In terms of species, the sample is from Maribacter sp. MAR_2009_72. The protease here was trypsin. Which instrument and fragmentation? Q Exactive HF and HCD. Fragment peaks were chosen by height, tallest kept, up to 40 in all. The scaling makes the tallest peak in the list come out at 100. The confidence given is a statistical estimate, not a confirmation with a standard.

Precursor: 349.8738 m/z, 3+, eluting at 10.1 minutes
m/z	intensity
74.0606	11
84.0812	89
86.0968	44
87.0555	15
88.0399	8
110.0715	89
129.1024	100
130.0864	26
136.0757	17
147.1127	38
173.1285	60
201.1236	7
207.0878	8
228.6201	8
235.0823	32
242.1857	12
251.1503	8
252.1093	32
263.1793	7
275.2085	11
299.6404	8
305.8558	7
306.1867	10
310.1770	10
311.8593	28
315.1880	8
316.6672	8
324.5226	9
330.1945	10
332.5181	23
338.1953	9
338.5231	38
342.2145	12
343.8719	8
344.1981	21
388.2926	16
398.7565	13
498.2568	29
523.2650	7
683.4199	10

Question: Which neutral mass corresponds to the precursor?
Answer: The value is 1046.600 Da, the product of (m/z − 1.00728) and 3.

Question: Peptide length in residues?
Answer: Peptide length = 9 residues.

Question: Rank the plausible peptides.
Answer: NHLTGHLKK (confident)

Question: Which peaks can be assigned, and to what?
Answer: 129.1024 y1-18 | 110.0715 H immonium | 84.0812 K-17 immonium | 86.0968 L/I immonium | 147.1127 y1 | 252.1093 b2 | 235.0823 b2-17 | 311.8593 y8^3 | 130.0864 y1-17 | 344.1981 parent-17^3 | 388.2926 y3 | 87.0555 a1 | 398.7565 y7^2 | 242.1857 int(LK) | 342.2145 y6^2 | 74.0606 y1^2 | 275.2085 y2 | 683.4199 y6 | 251.1503 int(HL) | 343.8719 parent-18^3 | 263.1793 y4^2 | 523.2650 b5